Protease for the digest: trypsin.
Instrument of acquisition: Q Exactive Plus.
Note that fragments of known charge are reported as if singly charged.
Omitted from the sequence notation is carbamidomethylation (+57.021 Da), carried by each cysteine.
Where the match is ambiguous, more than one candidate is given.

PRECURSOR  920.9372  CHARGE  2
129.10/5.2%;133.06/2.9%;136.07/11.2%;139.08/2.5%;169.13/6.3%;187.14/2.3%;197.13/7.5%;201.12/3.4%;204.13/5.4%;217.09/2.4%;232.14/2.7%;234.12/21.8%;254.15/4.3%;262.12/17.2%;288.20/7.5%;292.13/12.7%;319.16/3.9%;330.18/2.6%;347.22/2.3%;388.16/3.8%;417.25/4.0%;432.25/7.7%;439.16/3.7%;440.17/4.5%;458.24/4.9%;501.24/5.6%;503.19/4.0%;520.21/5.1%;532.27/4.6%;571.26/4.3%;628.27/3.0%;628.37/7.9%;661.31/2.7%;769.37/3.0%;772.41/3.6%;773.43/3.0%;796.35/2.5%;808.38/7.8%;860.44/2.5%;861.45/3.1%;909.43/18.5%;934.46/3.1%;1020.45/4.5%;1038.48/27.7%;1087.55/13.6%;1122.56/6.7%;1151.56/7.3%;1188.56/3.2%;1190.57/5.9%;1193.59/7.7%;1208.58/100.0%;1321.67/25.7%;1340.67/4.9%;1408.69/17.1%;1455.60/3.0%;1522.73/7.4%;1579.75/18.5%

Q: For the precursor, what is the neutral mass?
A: From (m/z − 1.00728) × 2 we get 1839.860 Da.

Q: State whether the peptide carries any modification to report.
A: Nope.

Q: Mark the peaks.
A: 201.12 (int. SL), 234.12 (a2), 262.12 (b2), 288.20 (y2), 417.25 (y3), 503.19 (b5-NH3), 520.21 (b5), 532.27 (y4), 661.31 (y5), 808.38 (y6), 909.43 (y7), 1020.45 (y8-H2O), 1038.48 (y8), 1151.56 (y9), 1190.57 (y10-H2O), 1208.58 (y10), 1321.67 (y11), 1408.69 (y12), 1522.73 (y13), 1579.75 (y14)

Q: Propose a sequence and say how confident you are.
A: NFGNSLGLETFEDEIR (99%)

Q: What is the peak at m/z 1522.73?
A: m/z 1522.73 corresponds to y13, i.e. the last 13 residues (NSLGLETFEDEIR), charge 1+.